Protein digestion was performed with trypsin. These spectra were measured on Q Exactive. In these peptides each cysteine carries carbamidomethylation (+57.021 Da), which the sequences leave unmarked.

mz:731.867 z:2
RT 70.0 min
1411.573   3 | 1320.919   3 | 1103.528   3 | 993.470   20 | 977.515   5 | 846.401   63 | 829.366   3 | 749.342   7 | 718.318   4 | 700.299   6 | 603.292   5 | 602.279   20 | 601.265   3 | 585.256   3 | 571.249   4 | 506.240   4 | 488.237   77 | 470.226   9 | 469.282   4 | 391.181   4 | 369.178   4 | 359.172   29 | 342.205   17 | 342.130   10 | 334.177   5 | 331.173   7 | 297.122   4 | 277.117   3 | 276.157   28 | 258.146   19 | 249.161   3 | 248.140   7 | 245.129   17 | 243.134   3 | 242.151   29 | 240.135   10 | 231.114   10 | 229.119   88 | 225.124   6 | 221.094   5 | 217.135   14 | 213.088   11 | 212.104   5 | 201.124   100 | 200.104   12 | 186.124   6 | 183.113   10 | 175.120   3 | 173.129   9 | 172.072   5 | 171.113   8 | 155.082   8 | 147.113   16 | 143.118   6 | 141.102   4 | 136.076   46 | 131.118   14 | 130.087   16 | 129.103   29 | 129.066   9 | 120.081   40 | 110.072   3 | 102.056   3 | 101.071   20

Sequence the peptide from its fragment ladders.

With a charge of 2+, the precursor at m/z 731.867 amounts to 1461.719 Da as a neutral molecule.

From a start of water plus a proton (19.018), the y ions read from the C-terminal end:
y1 147.113: +128.095 = K
y2 276.157: +129.044 = E
y3 391.181: +115.024 = D
y4 488.237: +97.056 = P
y5 602.279: +114.042 = N
y6 749.342: +147.063 = F
y7 846.401: +97.059 = P
y8 993.470: +147.069 = F
From the last y ion to the whole peptide (MH+): 469.26 = an open gap

Here is the b series, read from the N-terminus and starting from a proton (1.007):
b2 229.119: +228.112 = possibly D + L/I, or E + V, or M + P
b3 342.205: +113.086 = L/I

From b 342.205, y 993.470 and the neutral mass: 128.06 = Q

These singly charged ions give only part of the sequence: <gap 228.112>LQFPFNPDEK. Leu and Ile weigh the same, so both are written L.

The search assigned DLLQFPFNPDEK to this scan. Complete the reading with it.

Gap 228.112 -> DL (228.111)
The whole peptide comes to 1461.714 Da, against 1461.719 measured.

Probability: 0.99
Identified fragments: 101.071 [Imm-Q]; 102.056 [Imm-E]; 120.081 [Imm-F]; 129.103 [y1-H2O]; 130.087 [y1-NH3]; 147.113 [y1]; 201.124 [a2]; 212.104 [internal-NP]; 213.088 [internal-PD]; 217.135 [internal-FP-CO]; 229.119 [b2]; 242.151 [internal-LQ]; 245.129 [internal-FP]; 258.146 [y2-H2O]; 276.157 [y2]; 342.130 [internal-PDE]; 342.205 [b3]; 359.172 [internal-PFN]; 391.181 [y3]; 470.226 [y4-H2O]; 488.237 [y4]; 506.240 [internal-FPFN]; 571.249 [internal-PFNPD]; 585.256 [y5-NH3]; 602.279 [y5]; 700.299 [internal-PFNPDE]; 749.342 [y6]; 846.401 [y7]; 993.470 [y8]; 1103.528 [y9-H2O]